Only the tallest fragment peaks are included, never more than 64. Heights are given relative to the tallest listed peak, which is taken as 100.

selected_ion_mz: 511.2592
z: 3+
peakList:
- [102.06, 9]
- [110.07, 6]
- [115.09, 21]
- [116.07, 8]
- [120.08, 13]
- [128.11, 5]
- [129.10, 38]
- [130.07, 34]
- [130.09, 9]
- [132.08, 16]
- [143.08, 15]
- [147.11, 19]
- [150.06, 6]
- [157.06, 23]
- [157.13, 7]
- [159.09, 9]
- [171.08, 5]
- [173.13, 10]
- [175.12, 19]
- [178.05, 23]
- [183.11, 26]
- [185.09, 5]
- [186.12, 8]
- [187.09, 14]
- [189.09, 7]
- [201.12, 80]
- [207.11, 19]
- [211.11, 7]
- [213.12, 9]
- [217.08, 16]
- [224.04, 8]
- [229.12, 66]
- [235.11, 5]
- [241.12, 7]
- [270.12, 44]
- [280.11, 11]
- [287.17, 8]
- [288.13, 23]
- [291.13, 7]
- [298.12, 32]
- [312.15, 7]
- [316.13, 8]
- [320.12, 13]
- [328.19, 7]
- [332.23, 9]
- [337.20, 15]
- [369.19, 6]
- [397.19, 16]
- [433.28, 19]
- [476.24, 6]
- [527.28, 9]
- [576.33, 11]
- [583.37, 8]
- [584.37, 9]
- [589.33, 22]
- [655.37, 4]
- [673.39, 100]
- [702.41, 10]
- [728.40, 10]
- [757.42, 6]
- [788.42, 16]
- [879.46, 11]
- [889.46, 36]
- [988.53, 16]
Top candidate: EWVEVTDPE[Methyl]TGKK
Chance of being right: 0.90
Mods: methylation on E9; Chemical formula: C68H106N16O24; Calculated monoisotopic mass: 1530.7566 Da; Precursor error: -0.5 ppm; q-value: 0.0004; Protein match: Leucine--tRNA ligase (leuS, P36430); Position in protein: 470-482
Peak labels: y6 (673.39), y1-H2O (129.10), y8 (889.46), b2-H2O (298.12), a2 (288.13), y4 (433.28), y1 (147.11), b3-H2O (397.19), y9 (988.53), y7 (788.42), y6++ (337.20), y5 (576.33), y1-NH3 (130.09), a1 (102.06), internal-PE[Methyl]TGK (527.28), immonium W (159.09), y3 (332.23), internal-TGK (287.17), b2 (316.13), internal-VEV (328.19)

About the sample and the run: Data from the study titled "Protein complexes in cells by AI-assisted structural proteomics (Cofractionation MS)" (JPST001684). Source organism: Bacillus subtilis subsp. subtilis str. 168. Sample details: strain: 168. The proteins underwent trypsin digestion. The instrument in this experiment was Q Exactive.